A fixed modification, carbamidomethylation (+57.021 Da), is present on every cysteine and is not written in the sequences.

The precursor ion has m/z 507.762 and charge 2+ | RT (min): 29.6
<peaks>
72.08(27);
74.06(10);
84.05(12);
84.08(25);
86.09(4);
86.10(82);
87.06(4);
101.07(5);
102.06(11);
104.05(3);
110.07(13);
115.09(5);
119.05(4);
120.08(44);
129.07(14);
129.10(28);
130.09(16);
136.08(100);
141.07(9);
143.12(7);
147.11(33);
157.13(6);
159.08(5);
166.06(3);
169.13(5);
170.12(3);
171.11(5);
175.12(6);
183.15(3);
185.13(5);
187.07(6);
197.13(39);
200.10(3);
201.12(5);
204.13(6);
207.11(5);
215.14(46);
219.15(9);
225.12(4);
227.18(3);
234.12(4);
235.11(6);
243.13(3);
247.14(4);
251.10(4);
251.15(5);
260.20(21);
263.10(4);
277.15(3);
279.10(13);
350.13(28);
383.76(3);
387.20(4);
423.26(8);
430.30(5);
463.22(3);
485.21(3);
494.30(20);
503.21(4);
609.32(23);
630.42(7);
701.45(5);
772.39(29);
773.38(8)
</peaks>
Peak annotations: 136.08 [Y immonium] | 86.10 [L/I immonium] | 215.14 [a2] | 147.11 [y1] | 772.39 [y6] | 350.13 [internal YDA] | 129.10 [y1-H2O] | 84.08 [K-NH3 immonium] | 609.32 [y5] | 260.20 [y2] | 494.30 [y4] | 130.09 [y1-NH3] | 279.10 [internal YD] | 84.05 [E-H2O immonium] | 102.06 [a1] | 423.26 [y3] | 187.07 [internal DA] | 235.11 [internal AY] | 159.08 [internal DA-CO] | 207.11 [internal AY-CO] | 503.21 [b4-H2O] | 225.12 [b2-H2O] | 251.10 [internal YD-CO] | 463.22 [internal IYDA] | 243.13 [b2]
Peptide call: EIYDAYLK (99%)
Modifications: none
Explained intensity: 64%
Bond coverage: 6 of 7
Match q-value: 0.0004
From protein: L-ribulose-5-phosphate 4-epimerase (ANACAC_02146, B0MFP7)
Position in protein: 170-177
Observed mass: 1013.509 Da
Order not fixed by the main ion series: E1-I2

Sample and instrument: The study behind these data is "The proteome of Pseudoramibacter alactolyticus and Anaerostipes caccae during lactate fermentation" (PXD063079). The study covers Anaerostipes caccae and Pseudoramibacter alactolyticus. Sample details: material: cells; time: mid-exponential phase. The proteins had been digested by trypsin. Peptides were fragmented with HCD and the spectra were recorded on Q Exactive.